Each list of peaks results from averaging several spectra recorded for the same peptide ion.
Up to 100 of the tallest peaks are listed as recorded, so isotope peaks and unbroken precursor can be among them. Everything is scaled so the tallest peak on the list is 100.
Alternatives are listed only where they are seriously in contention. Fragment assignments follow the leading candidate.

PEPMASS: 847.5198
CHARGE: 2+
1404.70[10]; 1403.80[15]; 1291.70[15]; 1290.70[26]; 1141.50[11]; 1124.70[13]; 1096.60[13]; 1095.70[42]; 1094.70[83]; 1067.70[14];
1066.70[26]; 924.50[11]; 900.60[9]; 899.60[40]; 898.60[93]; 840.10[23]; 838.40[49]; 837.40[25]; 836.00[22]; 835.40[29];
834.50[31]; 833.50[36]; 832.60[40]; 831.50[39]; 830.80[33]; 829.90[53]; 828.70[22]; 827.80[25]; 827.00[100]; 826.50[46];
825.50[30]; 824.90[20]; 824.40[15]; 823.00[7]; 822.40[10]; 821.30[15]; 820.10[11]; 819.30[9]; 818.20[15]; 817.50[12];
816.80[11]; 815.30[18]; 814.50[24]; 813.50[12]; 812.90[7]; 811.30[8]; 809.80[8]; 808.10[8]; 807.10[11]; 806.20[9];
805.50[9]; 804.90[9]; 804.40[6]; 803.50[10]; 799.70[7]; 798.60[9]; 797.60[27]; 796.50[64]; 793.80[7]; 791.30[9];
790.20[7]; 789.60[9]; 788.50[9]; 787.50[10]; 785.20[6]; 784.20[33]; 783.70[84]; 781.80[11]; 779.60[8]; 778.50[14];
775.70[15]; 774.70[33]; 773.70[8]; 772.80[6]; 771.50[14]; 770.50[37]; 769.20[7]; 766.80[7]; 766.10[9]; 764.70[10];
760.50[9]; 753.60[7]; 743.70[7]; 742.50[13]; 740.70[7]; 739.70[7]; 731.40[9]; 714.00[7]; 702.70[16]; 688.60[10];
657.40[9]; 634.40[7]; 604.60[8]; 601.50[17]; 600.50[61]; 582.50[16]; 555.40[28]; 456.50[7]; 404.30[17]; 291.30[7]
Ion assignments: y3 at 291.30 | y4 at 404.30 | b4 at 456.50 | y6 at 600.50 | y6 isotope at 601.50 | b6 at 657.40 | a7 at 742.50 | b7-NH3 at 753.60 | b7 at 770.50 | b7 isotope at 771.50 | b15(2+) at 774.70 | y8-H2O at 778.50 | y8 at 796.50 | y8 isotope at 797.60 | precursor-H2O(2+) at 838.40 | b8 at 898.60 | b8 isotope at 899.60 | y9 at 924.50 | a10 at 1066.70 | b10 at 1094.70 | b10 isotope at 1095.70 | b12 at 1290.70 | b12 isotope at 1291.70 | b13 at 1403.80 | b13 isotope at 1404.70
Possible sequences:
#1 LRSVSNLKPVPVIGSK (confidence 99%)
PTMs: none

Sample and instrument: The biological material was derived from Rattus norvegicus. Fragmentation technique: CID. Fragment masses are of low resolution, good to about 0.5 m/z.